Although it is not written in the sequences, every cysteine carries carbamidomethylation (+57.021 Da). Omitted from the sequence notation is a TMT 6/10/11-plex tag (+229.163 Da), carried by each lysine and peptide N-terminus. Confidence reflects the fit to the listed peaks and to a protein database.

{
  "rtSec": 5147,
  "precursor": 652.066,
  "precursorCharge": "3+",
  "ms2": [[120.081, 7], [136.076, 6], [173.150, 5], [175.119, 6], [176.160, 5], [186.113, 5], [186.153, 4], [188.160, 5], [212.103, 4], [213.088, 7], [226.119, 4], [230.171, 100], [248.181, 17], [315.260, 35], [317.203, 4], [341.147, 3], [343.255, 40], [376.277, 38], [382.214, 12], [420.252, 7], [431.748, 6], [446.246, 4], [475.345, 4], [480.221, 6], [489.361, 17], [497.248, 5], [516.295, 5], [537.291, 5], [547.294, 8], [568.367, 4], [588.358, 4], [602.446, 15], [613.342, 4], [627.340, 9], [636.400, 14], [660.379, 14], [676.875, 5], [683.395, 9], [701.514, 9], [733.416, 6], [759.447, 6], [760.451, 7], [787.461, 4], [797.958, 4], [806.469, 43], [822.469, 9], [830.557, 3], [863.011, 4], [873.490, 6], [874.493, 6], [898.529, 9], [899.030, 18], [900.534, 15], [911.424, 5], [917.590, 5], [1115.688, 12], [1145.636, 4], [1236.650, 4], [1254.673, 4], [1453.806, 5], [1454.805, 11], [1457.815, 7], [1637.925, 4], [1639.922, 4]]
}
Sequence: IPQDRPTSEVLLK [0.99]
PTMs: only the fixed ones; Formula: C82[13C]8H154N20[15N]2O25; Theoretical neutral mass: 1953.1665 Da; Share of listed intensity explained: 60%; Cleavages seen: 10 of 12; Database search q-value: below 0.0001; Organism: Mus musculus; Order not fixed by the main ion series: P2-Q3, P6-T7
Fragment annotation: int(PQ) (226.119) | cleaved tag (230.171) | a1 (315.260) | int(PQD) (341.147) | b1 (343.255) | y1 (376.277) | b5 2+ (420.252) | y2 (489.361) | int(PQDR) (497.248) | b3 (568.367) | y3 (602.446) | b9 2+ (627.340) | y9 2+ (636.400) | b10 2+ (676.875) | b4 (683.395) | y4 (701.514) | b11 2+ (733.416) | y12-NH3 2+ (797.958) | y12 2+ (806.469) | b5-NH3 (822.469) | y5 (830.557) | y6 (917.590) | y8 (1115.688) | b9-NH3 (1236.650)

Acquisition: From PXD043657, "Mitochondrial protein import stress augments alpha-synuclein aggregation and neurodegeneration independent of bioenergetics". Sample species: Mus musculus. The sample: material: spinal cord, Triton X-100 insoluble fraction; extract: 0.5% Triton X-100 insoluble fraction. Peptides were produced with trypsin as the protease. What were the spectra measured on? Orbitrap Fusion Lumos.